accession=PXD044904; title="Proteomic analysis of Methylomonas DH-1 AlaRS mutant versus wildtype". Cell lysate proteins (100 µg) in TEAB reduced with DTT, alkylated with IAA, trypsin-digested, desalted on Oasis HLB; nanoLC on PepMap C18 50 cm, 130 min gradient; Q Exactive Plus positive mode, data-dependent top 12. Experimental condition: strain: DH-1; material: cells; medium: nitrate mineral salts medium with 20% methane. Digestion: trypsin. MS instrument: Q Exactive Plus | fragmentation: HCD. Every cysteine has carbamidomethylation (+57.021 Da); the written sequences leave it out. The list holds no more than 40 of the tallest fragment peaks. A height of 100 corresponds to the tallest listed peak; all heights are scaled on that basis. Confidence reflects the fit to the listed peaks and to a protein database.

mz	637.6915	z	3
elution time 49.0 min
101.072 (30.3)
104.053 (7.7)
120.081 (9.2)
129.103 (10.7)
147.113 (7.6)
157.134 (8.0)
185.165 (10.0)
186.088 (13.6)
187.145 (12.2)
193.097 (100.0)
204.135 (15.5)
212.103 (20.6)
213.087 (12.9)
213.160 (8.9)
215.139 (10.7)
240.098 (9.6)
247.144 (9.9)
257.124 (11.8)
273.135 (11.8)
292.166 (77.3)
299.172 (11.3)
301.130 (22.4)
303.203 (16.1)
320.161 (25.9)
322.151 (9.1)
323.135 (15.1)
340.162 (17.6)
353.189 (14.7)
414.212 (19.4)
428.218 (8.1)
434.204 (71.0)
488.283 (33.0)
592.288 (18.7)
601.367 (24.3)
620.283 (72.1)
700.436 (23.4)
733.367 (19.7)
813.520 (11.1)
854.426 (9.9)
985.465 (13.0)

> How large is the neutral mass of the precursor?
With 1.00728 as the proton mass, (m/z − 1.00728) × 3 = 1910.053 Da.

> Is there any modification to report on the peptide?
No, none to report.

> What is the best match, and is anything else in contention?
IAGGEITPDMLIVLGQVGK - confident

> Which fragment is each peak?
| m/z | ion |
|---|---|
| 488.28 | y5 |
| 101.07 | immonium Q |
| 601.37 | y6 |
| 700.44 | y7 |
| 303.20 | y3 |
| 204.14 | y2 |
| 186.09 | internal AGG |
| 985.47 | b10 |
| 299.17 | b4 |
| 813.52 | y8 |
| 129.10 | y1-18 |
| 854.43 | b9 |
| 428.22 | b5 |
| 157.13 | a2 |
| 104.05 | immonium M |
| 147.11 | y1 |

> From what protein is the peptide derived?
Nitrite reductase large subunit (A1356_00385, A0AA91I5J4, Methylomonas koyamae), residues 570 to 588 (not unique: other genes encoding it, 1).

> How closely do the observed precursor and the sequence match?
Computed m/z 637.6922, giving -1.1 ppm error.